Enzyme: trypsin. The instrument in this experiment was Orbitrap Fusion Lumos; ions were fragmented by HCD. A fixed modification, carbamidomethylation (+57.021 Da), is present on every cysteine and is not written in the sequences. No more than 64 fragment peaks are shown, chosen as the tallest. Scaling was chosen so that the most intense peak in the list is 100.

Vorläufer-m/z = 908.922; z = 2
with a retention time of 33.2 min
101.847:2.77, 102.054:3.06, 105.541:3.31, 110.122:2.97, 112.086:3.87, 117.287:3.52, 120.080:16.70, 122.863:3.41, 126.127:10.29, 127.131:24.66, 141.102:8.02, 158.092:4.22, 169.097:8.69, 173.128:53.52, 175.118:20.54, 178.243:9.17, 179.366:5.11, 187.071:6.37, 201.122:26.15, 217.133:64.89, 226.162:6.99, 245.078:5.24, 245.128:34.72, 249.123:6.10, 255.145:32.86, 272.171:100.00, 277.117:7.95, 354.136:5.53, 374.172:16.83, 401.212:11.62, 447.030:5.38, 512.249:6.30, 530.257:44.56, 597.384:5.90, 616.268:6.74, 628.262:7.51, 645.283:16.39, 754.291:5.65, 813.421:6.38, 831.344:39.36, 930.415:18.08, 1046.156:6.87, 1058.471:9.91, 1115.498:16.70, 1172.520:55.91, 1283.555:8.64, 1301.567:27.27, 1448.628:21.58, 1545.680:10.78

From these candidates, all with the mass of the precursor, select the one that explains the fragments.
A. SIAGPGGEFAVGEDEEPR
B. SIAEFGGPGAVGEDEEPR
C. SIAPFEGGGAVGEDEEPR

SIAPFEGGGAVGEDEEPR, candidate C. Compare the matched b and y ions: 9 for A, 10 for B and 14 for C.

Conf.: 0.99
Fragment ions: 272.17 (y2+), 217.13 (internal-PF-CO), 1172.52 (y12+), 173.13 (a2+), 530.26 (y4+), 831.34 (y7+), 245.13 (internal-PF), 255.15 (y2-NH3+), 1301.57 (y13+), 201.12 (b2+), 1448.63 (y14+), 175.12 (y1+), 930.42 (y8+), 374.17 (internal-PFE), 120.08 (imm. F), 1115.50 (y11+), 645.28 (y5+), 401.21 (y3+), 1545.68 (b16+), 1058.47 (y10+), 169.10 (internal-AP), 1283.56 (y13-H2O+), 141.10 (internal-AP-CO), 277.12 (internal-FE), 628.26 (y5-NH3+), 187.07 (internal-EG), 512.25 (y4-H2O+), 249.12 (internal-FE-CO), 245.08 (internal-ED), 158.09 (y1-NH3+), 112.09 (imm. R-NH3), 102.05 (imm. E)